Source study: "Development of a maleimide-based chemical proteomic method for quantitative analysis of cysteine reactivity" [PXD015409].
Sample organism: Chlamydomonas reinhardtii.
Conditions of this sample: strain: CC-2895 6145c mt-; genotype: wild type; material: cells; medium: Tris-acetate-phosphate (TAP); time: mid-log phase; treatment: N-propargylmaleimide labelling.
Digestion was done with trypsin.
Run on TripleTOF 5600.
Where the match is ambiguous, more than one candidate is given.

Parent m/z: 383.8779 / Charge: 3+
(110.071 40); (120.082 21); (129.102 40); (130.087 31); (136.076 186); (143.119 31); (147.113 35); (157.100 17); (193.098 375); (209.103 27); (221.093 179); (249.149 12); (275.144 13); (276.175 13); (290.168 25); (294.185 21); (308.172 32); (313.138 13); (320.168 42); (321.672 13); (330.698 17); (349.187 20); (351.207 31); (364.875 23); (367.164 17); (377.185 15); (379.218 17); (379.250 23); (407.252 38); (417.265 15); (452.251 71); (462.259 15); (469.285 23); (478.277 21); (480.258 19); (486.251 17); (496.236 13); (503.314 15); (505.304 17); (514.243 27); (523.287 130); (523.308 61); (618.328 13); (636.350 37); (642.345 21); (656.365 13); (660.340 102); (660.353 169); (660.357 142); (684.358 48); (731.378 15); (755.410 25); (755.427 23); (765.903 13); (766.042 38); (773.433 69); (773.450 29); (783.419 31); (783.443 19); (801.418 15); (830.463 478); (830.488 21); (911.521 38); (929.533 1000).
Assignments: y1 = 147.113, y2 = 294.185, y3 = 351.207, y4 = 452.251, y5 = 523.287, y6 = 660.340, y7 = 773.433, y8 = 830.463, y9 = 929.533, b2 = 221.093, b4 = 377.185, y1-H2O = 129.102, y1-NH3 = 130.087, y6-H2O = 642.345, y6-H2O²⁺ = 321.672, y7-H2O = 755.427, y9-H2O = 911.521, a2 = 193.098, a4 = 349.187, int. HA = 209.103, int. GIH = 308.172, Imm-H = 110.071, Imm-F = 120.082, Imm-Y = 136.076
Peptide call: GYVGIHATGFK
ID confidence: 0.99
Theoretical neutral mass: 1148.5978 Da | Backbone bonds with an ion: 9 of 10 | Protein's organism: Chlamydomonas reinhardtii | Precursor neutral mass: 1148.612 Da | Order not shown by the fragments: G1-Y2